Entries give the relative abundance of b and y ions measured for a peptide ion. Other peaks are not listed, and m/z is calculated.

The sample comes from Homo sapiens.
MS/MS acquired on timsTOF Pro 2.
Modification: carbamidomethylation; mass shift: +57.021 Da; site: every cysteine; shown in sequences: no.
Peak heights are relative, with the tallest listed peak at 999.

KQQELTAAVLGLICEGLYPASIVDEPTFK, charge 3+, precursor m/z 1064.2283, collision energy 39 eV
193.113; 40 = b3(2+)
492.282; 804 = y4
570.325; 484 = b11(2+)
602.316; 999 = y11(2+)
621.324; 333 = y5
626.867; 781 = b12(2+)
627.346; 346 = b5
683.409; 835 = b13(2+)
683.848; 502 = y12(2+)
728.394; 400 = b6
736.351; 240 = y6
763.424; 568 = b14(2+)
827.945; 351 = b15(2+)
835.420; 768 = y7
856.456; 573 = b16(2+)
870.468; 320 = b8
912.998; 369 = b17(2+)
948.504; 342 = y8
969.536; 40 = b9
994.530; 755 = b18(2+)
1035.536; 377 = y9
1078.575; 346 = b20(2+)
1082.620; 391 = b10
1106.573; 275 = y10
1111.574; 275 = y20(2+)
1139.642; 200 = b11
1161.109; 431 = y21(2+)
1203.626; 559 = y11
1228.167; 253 = b23(2+)
1252.726; 115 = b12
1282.669; 541 = y24(2+)
1365.810; 164 = b13
1366.689; 218 = y12
1479.773; 351 = y13
1536.794; 253 = y14

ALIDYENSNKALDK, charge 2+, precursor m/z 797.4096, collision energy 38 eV
262.140; 999 = y2
298.213; 255 = b3
375.224; 412 = y3
413.239; 443 = b4
446.261; 484 = y4
576.303; 421 = b5
688.399; 448 = y6
705.345; 744 = b6
775.431; 358 = y7
819.388; 309 = b7
889.474; 188 = y8
1018.516; 322 = y9
1020.463; 278 = b9
1148.558; 381 = b10
1181.580; 81 = y10
1219.595; 403 = b11
1296.607; 309 = y11
1332.679; 188 = b12
1409.691; 107 = y12
1447.706; 314 = b13

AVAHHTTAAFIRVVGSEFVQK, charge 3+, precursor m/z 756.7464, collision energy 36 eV
275.171; 774 = y2
379.209; 530 = b4
516.268; 189 = b5
521.308; 579 = y4
617.315; 372 = b6
688.383; 518 = b13(2+)
704.901; 451 = y12(2+)
718.363; 286 = b7
737.917; 993 = b14(2+)
766.428; 518 = b15(2+)
789.400; 530 = b8
826.462; 566 = y15(2+)
874.466; 505 = b17(2+)
876.986; 360 = y16(2+)
893.473; 390 = y8
945.515; 548 = y17(2+)
948.000; 700 = b18(2+)
992.541; 110 = y9
997.534; 999 = b19(2+)
1007.506; 554 = b10
1014.045; 493 = y18(2+)
1049.563; 615 = y19(2+)
1061.563; 840 = b20(2+)
1120.590; 225 = b11
1408.795; 396 = y12

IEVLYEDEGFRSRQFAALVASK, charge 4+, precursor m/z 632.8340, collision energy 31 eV
243.134; 240 = b2
342.202; 874 = b3
455.286; 730 = b4
747.392; 999 = b6
806.477; 730 = y8
862.419; 211 = b7
934.536; 817 = y9
1037.521; 653 = y18(2+)

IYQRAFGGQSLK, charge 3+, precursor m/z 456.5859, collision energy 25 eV
347.229; 629 = y3
482.272; 441 = y9(2+)
546.301; 999 = y10(2+)
561.314; 233 = b4
589.330; 608 = y6
627.833; 986 = y11(2+)
736.399; 308 = y7
779.420; 92 = b6
1108.553; 96 = b10

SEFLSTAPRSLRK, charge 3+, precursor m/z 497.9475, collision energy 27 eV
217.082; 129 = b2
303.214; 134 = y2
364.150; 138 = b3
414.264; 116 = y7(2+)
464.788; 384 = y8(2+)
477.234; 114 = b4
503.330; 117 = y4
508.304; 367 = y9(2+)
564.846; 641 = y10(2+)
638.380; 999 = y11(2+)
702.902; 153 = y12(2+)
756.484; 76 = y6
827.521; 140 = y7

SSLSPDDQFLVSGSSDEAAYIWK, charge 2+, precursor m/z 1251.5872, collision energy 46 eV
333.192; 656 = y2
446.276; 999 = y3
609.340; 375 = y4
751.414; 663 = y6
830.353; 492 = b8
1090.505; 726 = b10
1169.547; 585 = y10
1189.573; 570 = b11
1276.606; 546 = b12
1313.601; 398 = y12
1525.753; 343 = y14